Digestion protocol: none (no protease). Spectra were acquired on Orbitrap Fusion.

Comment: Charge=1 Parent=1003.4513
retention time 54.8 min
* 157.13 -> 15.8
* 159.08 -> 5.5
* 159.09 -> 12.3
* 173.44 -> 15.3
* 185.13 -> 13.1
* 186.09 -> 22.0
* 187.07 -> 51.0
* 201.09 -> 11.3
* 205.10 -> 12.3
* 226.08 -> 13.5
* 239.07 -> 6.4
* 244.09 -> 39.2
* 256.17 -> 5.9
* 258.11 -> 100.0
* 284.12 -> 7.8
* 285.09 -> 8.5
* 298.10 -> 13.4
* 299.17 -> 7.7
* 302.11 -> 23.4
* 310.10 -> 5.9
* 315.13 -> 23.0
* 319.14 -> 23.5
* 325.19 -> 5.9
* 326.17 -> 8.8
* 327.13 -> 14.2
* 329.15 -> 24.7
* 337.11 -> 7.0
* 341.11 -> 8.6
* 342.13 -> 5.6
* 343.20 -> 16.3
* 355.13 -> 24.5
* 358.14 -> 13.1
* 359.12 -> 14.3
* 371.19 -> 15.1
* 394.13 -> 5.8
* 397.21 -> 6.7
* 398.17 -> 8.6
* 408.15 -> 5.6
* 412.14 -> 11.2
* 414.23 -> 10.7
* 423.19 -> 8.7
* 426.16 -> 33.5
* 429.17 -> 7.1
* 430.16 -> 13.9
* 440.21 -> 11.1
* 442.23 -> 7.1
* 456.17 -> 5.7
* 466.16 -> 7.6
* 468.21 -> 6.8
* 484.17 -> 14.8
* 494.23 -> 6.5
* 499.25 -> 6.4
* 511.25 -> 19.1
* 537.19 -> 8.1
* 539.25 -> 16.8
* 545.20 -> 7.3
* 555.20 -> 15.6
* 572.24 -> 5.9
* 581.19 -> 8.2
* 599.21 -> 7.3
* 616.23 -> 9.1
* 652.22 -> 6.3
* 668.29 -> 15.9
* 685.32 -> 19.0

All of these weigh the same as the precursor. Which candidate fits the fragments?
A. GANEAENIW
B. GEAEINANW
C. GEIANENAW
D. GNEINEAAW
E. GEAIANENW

GEAIANENW, option E.

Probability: 99%
Peaks accounted for:
y1	205.10
y2	319.14
b2	187.07
b3	258.11
b4	371.19
b5	442.23
b7	685.32
y4-NH3	545.20
y5-NH3	616.23
b6-NH3	539.25
b7-NH3	668.29
a2	159.08
a4	343.20
a5	414.23
AIA internal	256.17
IAN internal	299.17
ANE internal	315.13
NEN internal	358.14
ANEN internal	429.17
immonium W	159.09